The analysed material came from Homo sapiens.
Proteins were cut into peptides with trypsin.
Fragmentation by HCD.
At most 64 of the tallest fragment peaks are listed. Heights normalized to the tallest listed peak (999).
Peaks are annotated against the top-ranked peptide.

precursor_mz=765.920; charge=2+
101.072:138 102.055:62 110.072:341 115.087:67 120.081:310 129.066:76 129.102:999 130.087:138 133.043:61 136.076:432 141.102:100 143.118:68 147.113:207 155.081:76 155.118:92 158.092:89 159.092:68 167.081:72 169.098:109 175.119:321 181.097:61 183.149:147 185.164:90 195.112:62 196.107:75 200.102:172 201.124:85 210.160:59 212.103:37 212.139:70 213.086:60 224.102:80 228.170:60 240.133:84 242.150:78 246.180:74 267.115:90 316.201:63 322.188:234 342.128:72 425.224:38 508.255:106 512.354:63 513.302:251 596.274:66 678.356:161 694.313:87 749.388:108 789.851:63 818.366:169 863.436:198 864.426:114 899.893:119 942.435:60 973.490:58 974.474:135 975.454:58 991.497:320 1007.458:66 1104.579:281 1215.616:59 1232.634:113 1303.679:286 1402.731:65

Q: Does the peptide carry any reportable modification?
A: No.

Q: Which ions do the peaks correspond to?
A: y1 +R 175.12, y2 +F 322.19, y4 +GE 508.26, y6 +GL 678.36, y7 +A 749.39, y8 +N 863.44, y9 +Q 991.50, y10 +I 1104.58, y11 +Q 1232.63, y12 +A 1303.68, y13 +V 1402.73, b2 +KV 228.17, y1-17 158.09, y9-18 973.49, y9-17 974.47, y11-17 1215.62, b2-18 210.16, internal AGL 242.15, immonium Q 101.07, immonium E 102.06, immonium F 120.08

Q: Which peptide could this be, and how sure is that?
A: KVAQIQNAGLGEFR
Probability: 0.99
Lower-ranked matches: nothing close

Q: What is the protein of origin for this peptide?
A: Pre-mRNA-splicing factor ISY1 homolog (ISY1, Q9ULR0), residues 56 to 69.

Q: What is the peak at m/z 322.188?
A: The ion at m/z 322.188 is y2, corresponding to the last 2 residues (FR), charge 1+.